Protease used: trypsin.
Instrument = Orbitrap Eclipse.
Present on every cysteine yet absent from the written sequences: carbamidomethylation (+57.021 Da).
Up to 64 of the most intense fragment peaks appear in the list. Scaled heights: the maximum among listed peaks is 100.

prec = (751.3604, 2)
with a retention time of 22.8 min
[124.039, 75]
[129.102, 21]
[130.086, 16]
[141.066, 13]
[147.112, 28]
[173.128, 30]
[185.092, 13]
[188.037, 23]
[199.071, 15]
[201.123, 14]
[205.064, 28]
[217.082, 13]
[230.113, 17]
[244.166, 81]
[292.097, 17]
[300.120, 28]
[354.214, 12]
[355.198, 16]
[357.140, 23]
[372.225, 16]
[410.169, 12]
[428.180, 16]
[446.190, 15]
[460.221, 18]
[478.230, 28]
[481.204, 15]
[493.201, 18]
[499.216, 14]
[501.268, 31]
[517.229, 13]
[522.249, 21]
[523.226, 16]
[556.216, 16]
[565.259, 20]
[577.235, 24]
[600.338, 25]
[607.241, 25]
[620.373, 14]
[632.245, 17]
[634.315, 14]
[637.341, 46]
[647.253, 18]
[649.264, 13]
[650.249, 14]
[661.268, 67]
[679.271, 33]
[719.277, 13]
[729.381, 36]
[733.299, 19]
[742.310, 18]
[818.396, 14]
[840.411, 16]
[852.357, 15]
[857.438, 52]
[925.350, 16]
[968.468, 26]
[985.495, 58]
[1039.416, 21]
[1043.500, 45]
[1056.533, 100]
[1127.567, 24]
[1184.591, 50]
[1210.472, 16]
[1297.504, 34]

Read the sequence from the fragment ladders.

For precursor m/z 751.3604 and charge 2+: neutral mass 1500.706 Da.

Here is the y series, read from the C-terminus and starting from water plus a proton (19.018):
y1 147.112: +128.094 = K
y2 244.166: +97.054 = P
y3 372.225: +128.059 = Q
y4 501.268: +129.043 = E
y5 600.338: +99.070 = V
y6 729.381: +129.043 = E
y7 857.438: +128.057 = Q
y8 985.495: +128.057 = Q
y9 1056.533: +71.038 = A
y10 1127.567: +71.034 = A
y11 1184.591: +57.024 = G
How far from the last y ion to MH+? 317.12 = a gap that may be M + W (this step gives no order)

Start at 1.007 (a proton) and follow the b series from the N-terminus:
b2 217.082: +216.075 = a gap that may be D + T, or E + S (this step gives no order)
b? 446.190: +229.108 = a gap that may be Q + T (this step gives no order)
b? 517.229: +71.039 = A

Between the cleavages of b 217.082 and y 1184.591, by the precursor mass: 101.05 = T

The steps fix (216.075 Da)TGAAQQEVEQPK, where a mass stands for residues that they leave open.

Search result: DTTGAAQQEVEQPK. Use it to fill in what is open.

216.075: DT, 216.075 by calculation
Total: 1500.706 Da calculated, 1500.706 Da from the precursor.

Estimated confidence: 0.99
Interpreted peaks:
y9 1056.533
y2 244.166
y8 985.495
y7 857.438
y11 1184.591
y6 729.381
y4 501.268
b3-H2O 300.120
y1 147.112
y8-NH3 968.468
y5 600.338
y10 1127.567
b4-H2O 357.140
y1-H2O 129.102
int TGA 230.113
y7-NH3 840.411
y3 372.225
b5-H2O 428.180
y3-NH3 355.198
y1-NH3 130.086
b5 446.190
b2-H2O 199.071
y12-H2O(2+) 634.315
b6-H2O 499.216
b6 517.229
b2 217.082
y3-H2O 354.214